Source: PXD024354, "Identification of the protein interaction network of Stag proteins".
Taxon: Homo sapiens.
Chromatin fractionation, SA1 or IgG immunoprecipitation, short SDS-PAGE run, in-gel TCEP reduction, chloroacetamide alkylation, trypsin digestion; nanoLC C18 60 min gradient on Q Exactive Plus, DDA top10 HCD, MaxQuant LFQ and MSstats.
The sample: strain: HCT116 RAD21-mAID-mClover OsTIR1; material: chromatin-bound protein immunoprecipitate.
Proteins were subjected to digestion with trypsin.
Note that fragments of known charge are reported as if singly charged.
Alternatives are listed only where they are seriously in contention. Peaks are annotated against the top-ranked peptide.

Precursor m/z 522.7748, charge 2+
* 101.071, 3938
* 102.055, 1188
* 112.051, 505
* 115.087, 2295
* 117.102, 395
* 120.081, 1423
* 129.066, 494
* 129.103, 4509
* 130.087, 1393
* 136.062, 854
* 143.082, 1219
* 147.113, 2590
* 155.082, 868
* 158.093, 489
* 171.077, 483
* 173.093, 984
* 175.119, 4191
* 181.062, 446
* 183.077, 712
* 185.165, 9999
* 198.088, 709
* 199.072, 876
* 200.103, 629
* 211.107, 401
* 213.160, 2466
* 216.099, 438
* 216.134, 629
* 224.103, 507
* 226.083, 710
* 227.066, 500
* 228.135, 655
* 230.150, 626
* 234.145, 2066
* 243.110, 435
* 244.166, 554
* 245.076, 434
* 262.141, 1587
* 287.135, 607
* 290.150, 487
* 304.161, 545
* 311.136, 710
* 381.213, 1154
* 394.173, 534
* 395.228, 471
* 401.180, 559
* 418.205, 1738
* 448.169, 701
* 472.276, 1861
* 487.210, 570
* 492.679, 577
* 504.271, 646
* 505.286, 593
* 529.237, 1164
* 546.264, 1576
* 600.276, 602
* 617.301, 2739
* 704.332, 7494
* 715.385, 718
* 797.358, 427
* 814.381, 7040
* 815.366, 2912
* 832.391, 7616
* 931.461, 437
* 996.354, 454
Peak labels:
  175.119 y1
  304.161 y2
  418.205 y3
  546.264 y4
  617.301 y5
  704.332 y6
  832.391 y7
  931.461 y8
  213.160 b2
  158.093 y1-NH3
  287.135 y2-NH3
  401.180 y3-NH3
  529.237 y4-NH3
  600.276 y5-NH3
  814.381 y7-H2O
  815.366 y7-NH3
  185.165 a2
  198.088 internal-QS-H2O
  200.103 internal-AQ
  216.099 internal-QS
  228.135 internal-VQ
  243.110 internal-QN
  101.071 Q immonium
  102.055 E immonium
Matches:
1) LVQSAQNER (99%)
Molecular formula: C42H73N15O16
Theoretical neutral mass: 1043.5360 Da
Error: -0.9 ppm
Matched intensity: 61%
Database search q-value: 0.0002
Order taken from the database: none